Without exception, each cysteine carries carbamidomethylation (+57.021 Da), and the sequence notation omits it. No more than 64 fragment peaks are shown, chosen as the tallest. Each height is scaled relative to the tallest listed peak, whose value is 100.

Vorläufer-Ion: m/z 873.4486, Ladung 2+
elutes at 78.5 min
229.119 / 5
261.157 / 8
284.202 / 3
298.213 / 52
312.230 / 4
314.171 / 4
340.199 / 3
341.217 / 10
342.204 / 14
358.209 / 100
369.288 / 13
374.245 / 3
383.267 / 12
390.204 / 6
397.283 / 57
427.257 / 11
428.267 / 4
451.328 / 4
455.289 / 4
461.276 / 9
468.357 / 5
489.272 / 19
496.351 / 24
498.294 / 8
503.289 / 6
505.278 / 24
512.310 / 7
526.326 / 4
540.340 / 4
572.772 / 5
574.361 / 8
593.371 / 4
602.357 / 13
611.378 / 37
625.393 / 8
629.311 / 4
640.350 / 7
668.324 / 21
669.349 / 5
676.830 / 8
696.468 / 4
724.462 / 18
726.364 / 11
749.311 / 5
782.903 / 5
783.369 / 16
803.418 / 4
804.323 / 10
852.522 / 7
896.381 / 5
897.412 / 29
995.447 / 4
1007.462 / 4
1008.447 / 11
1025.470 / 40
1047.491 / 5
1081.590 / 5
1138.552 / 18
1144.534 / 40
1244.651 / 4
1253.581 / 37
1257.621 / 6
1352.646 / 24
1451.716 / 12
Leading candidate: VELFLPDEYPMAPPK [0.99]
Theoretical neutral mass: 1744.8746 Da; Matched intensity: 17%; Cleavages seen: 8 of 14; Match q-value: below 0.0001; Measured neutral mass: 1744.883 Da; Order taken from the database: V1-E2, D7-E8, P10-A12, P13-K15
Explained peaks: 229.119 [b2+] | 341.217 [y3+] | 342.204 [b3+] | 461.276 [a4+] | 489.272 [b4+] | 572.772 [y10++] | 574.361 [a5+] | 602.357 [b5+] | 629.311 [y11++] | 640.350 [y6+] | 803.418 [y7+] | 1047.491 [y9+] | 1144.534 [y10+] | 1257.621 [y11+]

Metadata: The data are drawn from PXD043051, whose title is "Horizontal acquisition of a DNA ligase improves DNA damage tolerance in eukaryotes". Sample origin: Adineta vaga. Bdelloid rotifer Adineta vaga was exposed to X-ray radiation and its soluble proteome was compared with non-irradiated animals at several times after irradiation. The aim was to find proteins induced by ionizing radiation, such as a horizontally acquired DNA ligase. The sample: material: whole animal soluble protein extract. Digest: trypsin. The mass spectrometer used for acquisition was timsTOF Pro.